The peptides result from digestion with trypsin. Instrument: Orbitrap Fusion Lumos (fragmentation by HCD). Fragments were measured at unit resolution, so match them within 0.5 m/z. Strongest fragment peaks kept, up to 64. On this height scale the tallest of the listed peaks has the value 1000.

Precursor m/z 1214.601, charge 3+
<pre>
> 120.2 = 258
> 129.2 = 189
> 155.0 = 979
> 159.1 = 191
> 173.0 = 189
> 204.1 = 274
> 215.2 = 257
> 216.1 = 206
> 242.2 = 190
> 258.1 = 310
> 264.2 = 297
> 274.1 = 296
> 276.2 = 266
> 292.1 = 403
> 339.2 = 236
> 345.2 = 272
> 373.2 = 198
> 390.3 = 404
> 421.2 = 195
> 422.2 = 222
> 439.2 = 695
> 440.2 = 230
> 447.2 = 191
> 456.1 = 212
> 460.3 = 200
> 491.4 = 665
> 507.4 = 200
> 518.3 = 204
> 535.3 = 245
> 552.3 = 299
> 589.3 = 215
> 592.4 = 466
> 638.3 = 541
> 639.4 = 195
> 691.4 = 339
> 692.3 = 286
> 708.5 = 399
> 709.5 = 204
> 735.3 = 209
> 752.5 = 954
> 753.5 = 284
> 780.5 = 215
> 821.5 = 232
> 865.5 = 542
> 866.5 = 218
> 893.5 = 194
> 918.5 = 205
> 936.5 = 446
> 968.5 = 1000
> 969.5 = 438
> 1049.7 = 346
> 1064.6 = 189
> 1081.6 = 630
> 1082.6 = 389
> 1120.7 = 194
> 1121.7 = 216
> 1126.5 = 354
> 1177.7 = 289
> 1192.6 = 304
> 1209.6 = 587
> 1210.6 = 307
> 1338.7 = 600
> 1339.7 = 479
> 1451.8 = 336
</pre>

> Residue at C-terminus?
Lysine, i.e. K.

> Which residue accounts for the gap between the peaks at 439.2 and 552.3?
For a gap of 113.1, the match is leucine or isoleucine (L/I), with residue mass 113.1.

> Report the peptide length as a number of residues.
31 residues in total.

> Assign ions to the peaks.
y2 +EK at 276.2; y3 +N at 390.3; y4 +T at 491.4; y5 +F at 638.3; y6 +N at 752.5; y7 +I at 865.5; y8 +C at 968.5; y9 +L at 1081.6; y10 +Q at 1209.6; y11 +E at 1338.7; y12 +L at 1451.8; b2 +QY at 292.1; b3 +F at 439.2; b4 +I at 552.3; b6 +GV at 708.5; b7 +L at 821.5; b8 +D at 936.5; b9 +I at 1049.7; b10 +A at 1120.7; b11 +G at 1177.7; y1-H2O at 129.2; y3-NH3 at 373.2; y6-NH3 at 735.3; y9-NH3 at 1064.6; y10-NH3 at 1192.6; b2-H2O at 274.1; b3-H2O at 421.2; b3-NH3 at 422.2; b4-NH3 at 535.3; b5-NH3 at 592.4; b6-NH3 at 691.4; b8-H2O at 918.5; a2 at 264.2; imm F at 120.2; b3+i at 440.2; y5+i at 639.4; b6+i at 709.5; y6+i at 753.5; y7+i at 866.5; y8+i at 969.5; y9+i at 1082.6; y10+i at 1210.6; y11+i at 1339.7

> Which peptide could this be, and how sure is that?
QYFIGVLDIAGFEIFDFNTLEQLCINFTNEK
Posterior probability: 0.99

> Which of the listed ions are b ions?
b2, b3, b4, b6, b7, b8, b9, b10 and b11.

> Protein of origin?
Myosin-4 (Myh4, Q5SX39), residues 457 to 487.